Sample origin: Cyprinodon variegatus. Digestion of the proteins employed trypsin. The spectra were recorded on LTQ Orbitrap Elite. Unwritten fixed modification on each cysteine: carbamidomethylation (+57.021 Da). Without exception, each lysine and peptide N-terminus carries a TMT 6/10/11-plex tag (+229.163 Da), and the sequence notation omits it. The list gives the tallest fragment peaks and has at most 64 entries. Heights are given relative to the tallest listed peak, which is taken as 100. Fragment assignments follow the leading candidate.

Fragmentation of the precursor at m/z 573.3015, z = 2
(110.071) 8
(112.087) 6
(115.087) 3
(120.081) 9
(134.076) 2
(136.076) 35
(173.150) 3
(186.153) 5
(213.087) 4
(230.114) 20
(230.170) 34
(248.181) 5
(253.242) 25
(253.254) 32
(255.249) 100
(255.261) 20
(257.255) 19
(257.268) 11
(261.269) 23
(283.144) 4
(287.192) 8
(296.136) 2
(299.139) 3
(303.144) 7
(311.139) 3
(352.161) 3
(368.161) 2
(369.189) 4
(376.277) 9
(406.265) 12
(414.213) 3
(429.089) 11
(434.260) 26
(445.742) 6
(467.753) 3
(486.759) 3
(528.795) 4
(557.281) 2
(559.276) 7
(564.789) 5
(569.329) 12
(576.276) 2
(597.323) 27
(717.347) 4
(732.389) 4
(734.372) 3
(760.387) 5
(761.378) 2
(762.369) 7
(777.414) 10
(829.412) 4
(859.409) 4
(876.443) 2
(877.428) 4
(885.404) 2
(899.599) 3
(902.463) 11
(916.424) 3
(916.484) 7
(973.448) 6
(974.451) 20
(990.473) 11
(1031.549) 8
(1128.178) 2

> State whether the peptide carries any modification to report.
No, there is none to report.

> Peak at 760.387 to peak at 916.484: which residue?
The observed gap, 156.097, agrees with the residue mass of arginine (R), 156.101.

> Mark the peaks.
112.09 immonium R-NH3 | 120.08 immonium F | 136.08 immonium Y | 213.09 y2-NH3 | 230.11 y2 | 230.17 intact tag | 287.19 b1 | 369.19 y3-NH3 | 406.27 a2 | 434.26 b2 | 564.79 prec-NH3^2+ | 569.33 a3 | 597.32 b3 | 732.39 a4 | 760.39 b4 | 859.41 y6 | 916.48 b5

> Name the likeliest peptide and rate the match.
GFYYRPN (prob. 0.90)

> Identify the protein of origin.
Insulin (A0A3Q2E747), residues 71 to 77; number of other genes with the same peptide: 1.

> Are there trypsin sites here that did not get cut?
None present.

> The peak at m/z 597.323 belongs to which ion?
The signal at m/z 597.323 is annotated b3: the first 3 residues (GFY), charge 1+.